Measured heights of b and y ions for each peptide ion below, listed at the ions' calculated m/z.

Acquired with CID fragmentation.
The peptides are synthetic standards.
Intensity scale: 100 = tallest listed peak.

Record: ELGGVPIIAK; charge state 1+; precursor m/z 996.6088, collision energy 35
<pre>
Mz: 541.371 | y: 100 | id: y(5)
Mz: 754.482 | y: 15 | id: y(8)
Mz: 779.466 | y: 14 | id: b(8)
Mz: 666.382 | y: 10 | id: b(7)
Mz: 850.503 | y: 10 | id: b(9)
Mz: 867.566 | y: 8 | id: y(9)
Mz: 456.245 | y: 7 | id: b(5)
Mz: 331.234 | y: 6 | id: y(3)
Mz: 640.439 | y: 6 | id: y(6)
Mz: 697.461 | y: 5 | id: y(7)
Mz: 553.298 | y: 2 | id: b(6)
Mz: 357.177 | y: 1 | id: b(4)
Mz: 444.318 | y: 1 | id: y(4)
Mz: 300.155 | y: 1 | id: b(3)
</pre>

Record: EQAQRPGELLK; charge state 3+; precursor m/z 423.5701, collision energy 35
<pre>
Mz: 406.753 | y: 100 | id: y(7) 2+
Mz: 470.782 | y: 58 | id: y(8) 2+
Mz: 656.398 | y: 22 | id: y(6)
Mz: 328.703 | y: 11 | id: y(6) 2+
Mz: 329.146 | y: 3 | id: b(3)
Mz: 561.799 | y: 2 | id: b(10) 2+
Mz: 559.345 | y: 1 | id: y(5)
Mz: 258.108 | y: 1 | id: b(2)
Mz: 373.281 | y: 1 | id: y(3)
Mz: 187.144 | y: 1 | id: y(3) 2+
Mz: 147.113 | y: 1 | id: y(1)
Mz: 502.324 | y: 1 | id: y(4)
Mz: 260.197 | y: 1 | id: y(2)
Mz: 384.193 | y: 1 | id: b(7) 2+
Mz: 570.330 | y: 1 | id: y(10) 2+
Mz: 307.156 | y: 1 | id: b(5) 2+
Mz: 130.602 | y: 1 | id: y(2) 2+
Mz: 355.683 | y: 1 | id: b(6) 2+
Mz: 613.305 | y: 1 | id: b(5)
Mz: 812.499 | y: 1 | id: y(7)
</pre>

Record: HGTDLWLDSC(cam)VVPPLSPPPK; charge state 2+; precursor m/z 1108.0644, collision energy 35
<pre>
Mz: 832.493 | y: 100 | id: y(8)
Mz: 1383.636 | y: 98 | id: b(12)
Mz: 438.271 | y: 25 | id: y(4)
Mz: 1277.692 | y: 19 | id: y(12)
Mz: 938.437 | y: 19 | id: b(8)
Mz: 1777.858 | y: 18 | id: b(16)
Mz: 1284.568 | y: 18 | id: b(11)
Mz: 1392.719 | y: 12 | id: y(13)
Mz: 931.561 | y: 12 | id: y(9)
Mz: 1691.883 | y: 10 | id: y(15)
Mz: 1690.826 | y: 10 | id: b(15)
Mz: 823.410 | y: 9 | id: b(7)
Mz: 1505.803 | y: 9 | id: y(14)
Mz: 692.322 | y: 7 | id: b(12) 2+
Mz: 846.445 | y: 6 | id: y(15) 2+
Mz: 1025.469 | y: 6 | id: b(9)
Mz: 525.303 | y: 5 | id: y(5)
Mz: 1030.630 | y: 5 | id: y(10)
Mz: 1035.012 | y: 5 | id: b(19) 2+
Mz: 710.326 | y: 5 | id: b(6)
Mz: 341.218 | y: 4 | id: y(3)
Mz: 845.917 | y: 4 | id: b(15) 2+
Mz: 1185.499 | y: 4 | id: b(10)
Mz: 411.162 | y: 4 | id: b(4)
Mz: 1480.689 | y: 4 | id: b(13)
Mz: 735.440 | y: 3 | id: y(7)
Mz: 524.246 | y: 3 | id: b(5)
Mz: 960.500 | y: 3 | id: y(17) 2+
Mz: 789.375 | y: 3 | id: b(14) 2+
Mz: 1804.967 | y: 3 | id: y(16)
Mz: 1039.535 | y: 2 | id: y(19) 2+
Mz: 889.433 | y: 2 | id: b(16) 2+
Mz: 740.848 | y: 2 | id: b(13) 2+
Mz: 753.405 | y: 2 | id: y(14) 2+
Mz: 1190.660 | y: 2 | id: y(11)
Mz: 642.788 | y: 2 | id: b(11) 2+
Mz: 639.350 | y: 1 | id: y(12) 2+
Mz: 1874.911 | y: 1 | id: b(17)
Mz: 1919.994 | y: 1 | id: y(17)
Mz: 986.485 | y: 1 | id: b(18) 2+
Mz: 593.253 | y: 1 | id: b(10) 2+
Mz: 638.387 | y: 1 | id: y(6)
Mz: 696.863 | y: 1 | id: y(13) 2+
Mz: 1971.963 | y: 1 | id: b(18)
</pre>

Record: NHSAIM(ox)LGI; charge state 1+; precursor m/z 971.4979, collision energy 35
<pre>
Mz: 783.382 | y: 100 | id: b(7)
Mz: 840.403 | y: 51 | id: b(8)
Mz: 670.298 | y: 43 | id: b(6)
Mz: 523.262 | y: 38 | id: b(5)
Mz: 720.396 | y: 14 | id: y(7)
Mz: 857.455 | y: 13 | id: y(8)
Mz: 410.178 | y: 13 | id: b(4)
Mz: 449.243 | y: 4 | id: y(4)
Mz: 339.141 | y: 4 | id: b(3)
Mz: 562.327 | y: 3 | id: y(5)
Mz: 633.364 | y: 3 | id: y(6)
Mz: 302.207 | y: 1 | id: y(3)
</pre>

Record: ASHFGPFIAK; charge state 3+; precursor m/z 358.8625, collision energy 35
<pre>
Mz: 331.234 | y: 100 | id: y(3)
Mz: 502.272 | y: 67 | id: y(9) 2+
Mz: 478.302 | y: 57 | id: y(4)
Mz: 288.181 | y: 52 | id: y(5) 2+
Mz: 372.677 | y: 38 | id: b(7) 2+
Mz: 299.143 | y: 36 | id: b(6) 2+
Mz: 500.225 | y: 31 | id: b(5)
Mz: 218.150 | y: 30 | id: y(2)
Mz: 429.219 | y: 26 | id: b(8) 2+
Mz: 147.113 | y: 18 | id: y(1)
Mz: 744.346 | y: 16 | id: b(7)
Mz: 458.756 | y: 12 | id: y(8) 2+
Mz: 575.355 | y: 10 | id: y(5)
Mz: 166.121 | y: 8 | id: y(3) 2+
Mz: 390.226 | y: 7 | id: y(7) 2+
Mz: 464.737 | y: 7 | id: b(9) 2+
Mz: 316.692 | y: 5 | id: y(6) 2+
Mz: 296.135 | y: 5 | id: b(3)
Mz: 250.616 | y: 5 | id: b(5) 2+
Mz: 443.204 | y: 4 | id: b(4)
Mz: 779.445 | y: 3 | id: y(7)
Mz: 632.377 | y: 2 | id: y(6)
Mz: 597.278 | y: 2 | id: b(6)
Mz: 159.076 | y: 2 | id: b(2)
Mz: 239.655 | y: 2 | id: y(4) 2+
Mz: 222.106 | y: 1 | id: b(4) 2+
Mz: 857.430 | y: 1 | id: b(8)
</pre>

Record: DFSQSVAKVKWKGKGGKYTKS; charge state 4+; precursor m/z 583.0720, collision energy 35
<pre>
Mz: 684.393 | y: 100 | id: y(12) 2+
Mz: 660.718 | y: 73 | id: y(18) 3+
Mz: 530.631 | y: 35 | id: b(14) 3+
Mz: 565.225 | y: 30 | id: b(5)
Mz: 620.346 | y: 26 | id: y(11) 2+
Mz: 926.544 | y: 18 | id: y(17) 2+
Mz: 740.394 | y: 17 | id: y(7)
Mz: 263.103 | y: 17 | id: b(2)
Mz: 555.998 | y: 15 | id: y(15) 3+
Mz: 699.381 | y: 15 | id: b(19) 3+
Mz: 664.294 | y: 13 | id: b(6)
Mz: 733.928 | y: 11 | id: y(13) 2+
Mz: 532.319 | y: 11 | id: y(14) 3+
Mz: 833.494 | y: 10 | id: y(15) 2+
Mz: 568.646 | y: 10 | id: b(16) 3+
Mz: 545.798 | y: 9 | id: b(10) 2+
Mz: 611.344 | y: 8 | id: b(17) 3+
Mz: 738.751 | y: 8 | id: y(20) 3+
Mz: 527.306 | y: 8 | id: y(10) 2+
Mz: 702.885 | y: 7 | id: b(12) 2+
Mz: 626.351 | y: 7 | id: y(5)
Mz: 498.256 | y: 7 | id: y(4)
Mz: 883.028 | y: 6 | id: y(16) 2+
Mz: 731.396 | y: 6 | id: b(13) 2+
Mz: 925.510 | y: 6 | id: y(9)
Mz: 463.259 | y: 6 | id: y(9) 2+
Mz: 478.193 | y: 6 | id: b(4)
Mz: 683.372 | y: 6 | id: y(6)
Mz: 638.838 | y: 6 | id: b(11) 2+
Mz: 735.331 | y: 5 | id: b(7)
Mz: 350.135 | y: 5 | id: b(3)
Mz: 665.699 | y: 5 | id: b(18) 3+
Mz: 489.621 | y: 5 | id: y(13) 3+
Mz: 795.444 | y: 5 | id: b(14) 2+
Mz: 456.598 | y: 4 | id: y(12) 3+
Mz: 797.975 | y: 4 | id: y(14) 2+
Mz: 962.494 | y: 3 | id: b(9)
Mz: 468.926 | y: 3 | id: b(12) 3+
Mz: 481.751 | y: 2 | id: b(9) 2+
Mz: 432.217 | y: 2 | id: b(8) 2+
Mz: 868.489 | y: 2 | id: y(8)
Mz: 426.228 | y: 2 | id: b(11) 3+
Mz: 434.748 | y: 2 | id: y(8) 2+
Mz: 234.145 | y: 2 | id: y(2)
Mz: 370.701 | y: 2 | id: y(7) 2+
Mz: 863.426 | y: 1 | id: b(8)
Mz: 335.193 | y: 1 | id: y(3)
Mz: 852.465 | y: 1 | id: b(16) 2+
Mz: 364.201 | y: 1 | id: b(10) 3+
Mz: 342.190 | y: 1 | id: y(6) 2+
Mz: 290.168 | y: 1 | id: y(8) 3+
Mz: 1090.589 | y: 1 | id: b(10)
Mz: 916.513 | y: 1 | id: b(17) 2+
Mz: 228.462 | y: 1 | id: y(6) 3+
Mz: 313.679 | y: 1 | id: y(5) 2+
Mz: 1053.605 | y: 1 | id: y(10)
Mz: 1048.568 | y: 1 | id: b(19) 2+
Mz: 309.175 | y: 1 | id: y(9) 3+
Mz: 209.455 | y: 1 | id: y(5) 3+
Mz: 990.573 | y: 1 | id: y(18) 2+
Mz: 247.469 | y: 1 | id: y(7) 3+
Mz: 1112.615 | y: 1 | id: b(20) 2+
Mz: 1239.684 | y: 1 | id: y(11)
Mz: 1367.779 | y: 1 | id: y(12)
Mz: 168.100 | y: 1 | id: y(3) 2+
</pre>

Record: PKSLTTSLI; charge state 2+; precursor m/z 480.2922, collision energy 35
<pre>
Mz: 828.483 | y: 100 | id: b(8)
Mz: 414.745 | y: 83 | id: b(8) 2+
Mz: 426.271 | y: 42 | id: b(4)
Mz: 715.398 | y: 36 | id: b(7)
Mz: 534.313 | y: 29 | id: y(5)
Mz: 628.366 | y: 29 | id: b(6)
Mz: 527.319 | y: 25 | id: b(5)
Mz: 245.186 | y: 25 | id: y(2)
Mz: 226.155 | y: 16 | id: b(2)
Mz: 433.266 | y: 16 | id: y(4)
Mz: 332.218 | y: 11 | id: y(3)
Mz: 734.429 | y: 8 | id: y(7)
Mz: 358.203 | y: 8 | id: b(7) 2+
Mz: 862.524 | y: 4 | id: y(8)
Mz: 313.187 | y: 3 | id: b(3)
Mz: 647.397 | y: 1 | id: y(6)
Mz: 264.163 | y: 1 | id: b(5) 2+
</pre>